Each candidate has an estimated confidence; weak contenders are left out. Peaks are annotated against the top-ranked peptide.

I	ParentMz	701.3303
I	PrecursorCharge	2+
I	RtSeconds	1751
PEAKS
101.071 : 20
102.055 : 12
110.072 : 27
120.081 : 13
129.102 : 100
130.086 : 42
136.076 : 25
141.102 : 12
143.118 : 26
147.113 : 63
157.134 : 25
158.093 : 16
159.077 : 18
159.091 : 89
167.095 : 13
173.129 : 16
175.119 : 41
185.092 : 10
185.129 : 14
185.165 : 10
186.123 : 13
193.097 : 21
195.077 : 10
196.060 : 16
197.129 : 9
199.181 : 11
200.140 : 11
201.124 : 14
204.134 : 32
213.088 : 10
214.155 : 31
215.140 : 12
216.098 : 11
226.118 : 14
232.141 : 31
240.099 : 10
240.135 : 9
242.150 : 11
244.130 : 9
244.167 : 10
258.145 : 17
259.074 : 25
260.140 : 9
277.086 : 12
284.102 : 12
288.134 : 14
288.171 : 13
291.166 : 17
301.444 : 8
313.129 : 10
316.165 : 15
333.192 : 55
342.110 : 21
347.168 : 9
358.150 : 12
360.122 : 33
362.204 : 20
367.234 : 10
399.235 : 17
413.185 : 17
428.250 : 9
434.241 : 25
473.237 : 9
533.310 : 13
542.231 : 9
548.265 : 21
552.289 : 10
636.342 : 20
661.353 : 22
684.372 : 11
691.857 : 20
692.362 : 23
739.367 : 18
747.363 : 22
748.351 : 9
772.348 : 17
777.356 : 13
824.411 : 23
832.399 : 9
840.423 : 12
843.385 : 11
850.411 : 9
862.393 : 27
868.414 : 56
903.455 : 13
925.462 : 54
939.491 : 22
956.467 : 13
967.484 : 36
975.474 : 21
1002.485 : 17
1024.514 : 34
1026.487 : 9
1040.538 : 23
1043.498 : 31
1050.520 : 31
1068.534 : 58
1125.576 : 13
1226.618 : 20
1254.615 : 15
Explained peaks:
* 147.113 = y1
* 204.134 = y2
* 291.166 = y3
* 362.204 = y4
* 548.265 = y5
* 661.353 = y6
* 824.411 = y7
* 925.462 = y8
* 1024.514 = y9
* 1125.576 = y10
* 277.086 = b2
* 129.102 = y1-H2O
* 130.086 = y1-NH3
* 186.123 = y2-H2O
* 1254.615 = y11-H2O
* 213.088 = b2-CH4SO
* 259.074 = b2-H2O
* 360.122 = b3-H2O
* 102.055 = a1
* 216.098 = int. ASG
* 136.076 = imm. Y
Best match: EM[Oxidation]TVTYIE[Carbamidomethyl]ASGK 0.90
Modifications: oxidation on M2 and carbamidomethylation on E8
Formula: C59H96N14O23S
Calculated mass: 1400.6493 Da
Precursor mass error: -2.4 ppm
Explained intensity: 29%
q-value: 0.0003
Source protein: Tartrate-resistant acid phosphatase type 5 (ACP5, F6WFF6)

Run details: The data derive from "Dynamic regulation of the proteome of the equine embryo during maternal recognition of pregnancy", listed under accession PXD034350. Sample origin: Equus caballus. Conditions of this sample: material: embryo (conceptus). Enzyme: trypsin. The fragmentation method was HCD, and the measurements were made on Q Exactive HF.